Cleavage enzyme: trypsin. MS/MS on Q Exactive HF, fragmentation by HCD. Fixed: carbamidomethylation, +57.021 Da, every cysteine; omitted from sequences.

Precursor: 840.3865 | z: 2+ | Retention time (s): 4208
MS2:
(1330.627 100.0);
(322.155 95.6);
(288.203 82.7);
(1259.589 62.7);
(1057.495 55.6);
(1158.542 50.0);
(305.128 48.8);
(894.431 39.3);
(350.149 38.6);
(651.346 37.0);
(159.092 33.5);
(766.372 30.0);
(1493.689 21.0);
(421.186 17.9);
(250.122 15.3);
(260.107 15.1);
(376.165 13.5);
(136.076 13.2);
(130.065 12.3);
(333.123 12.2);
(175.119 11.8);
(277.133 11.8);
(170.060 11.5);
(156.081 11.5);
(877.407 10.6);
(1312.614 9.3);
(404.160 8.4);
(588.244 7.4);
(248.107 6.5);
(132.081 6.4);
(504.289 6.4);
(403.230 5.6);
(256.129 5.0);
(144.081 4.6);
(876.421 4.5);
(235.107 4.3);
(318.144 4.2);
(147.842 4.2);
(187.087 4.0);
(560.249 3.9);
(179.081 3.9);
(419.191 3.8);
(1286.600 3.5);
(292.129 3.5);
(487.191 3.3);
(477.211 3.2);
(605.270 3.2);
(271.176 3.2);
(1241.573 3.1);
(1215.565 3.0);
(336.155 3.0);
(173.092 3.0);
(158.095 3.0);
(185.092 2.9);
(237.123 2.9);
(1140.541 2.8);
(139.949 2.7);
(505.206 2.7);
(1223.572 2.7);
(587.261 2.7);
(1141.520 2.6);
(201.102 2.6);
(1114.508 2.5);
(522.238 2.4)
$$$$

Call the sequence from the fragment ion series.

The 2+ precursor at m/z 840.3865 corresponds to a neutral mass of 1678.758 Da.

Reading the y ions from the C-terminus, with water plus a proton (19.018) as the start:
y1 175.119: +156.101 = R
y2 288.203: +113.084 = L/I
y3 403.230: +115.027 = D
y5 651.346: +248.116 = tentatively F + T, order unknown
y6 766.372: +115.026 = D
y7 894.431: +128.059 = Q
y8 1057.495: +163.064 = Y
y9 1158.542: +101.047 = T
y10 1259.589: +101.047 = T
y11 1330.627: +71.038 = A
y12 1493.689: +163.062 = Y
Step from the last y ion to MH+: 186.08 = W

Reading the b ions from the N-terminus, with a proton (1.007) as the start:
b2 350.149: +349.142 = tentatively W + Y, order unknown
b3 421.186: +71.037 = A
b4 522.238: +101.052 = T

Sequence with mass gaps: WYATTYQD<248.116>DLR. Each L may be isoleucine.

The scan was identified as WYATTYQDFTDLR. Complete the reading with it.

248.116: FT, 248.116 by calculation
Whole peptide: calculated 1678.763 Da, measured 1678.758.

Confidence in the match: confident
Peaks accounted for:
m/z 136.076: imm(Y)
m/z 158.095: y1-17
m/z 159.092: imm(W)
m/z 173.092: AT internal
m/z 175.119: y1
m/z 235.107: YA internal
m/z 271.176: y2-17
m/z 288.203: y2
m/z 292.129: YQ internal
m/z 318.144: YAT-18 internal
m/z 322.155: a2
m/z 336.155: YAT internal
m/z 350.149: b2
m/z 403.230: y3
m/z 421.186: b3
m/z 522.238: b4
m/z 605.270: b5-18
m/z 651.346: y5
m/z 766.372: y6
m/z 876.421: y7-18
m/z 877.407: y7-17
m/z 894.431: y7
m/z 1057.495: y8
m/z 1140.541: y9-18
m/z 1141.520: y9-17
m/z 1158.542: y9
m/z 1241.573: y10-18
m/z 1259.589: y10
m/z 1312.614: y11-18
m/z 1330.627: y11
m/z 1493.689: y12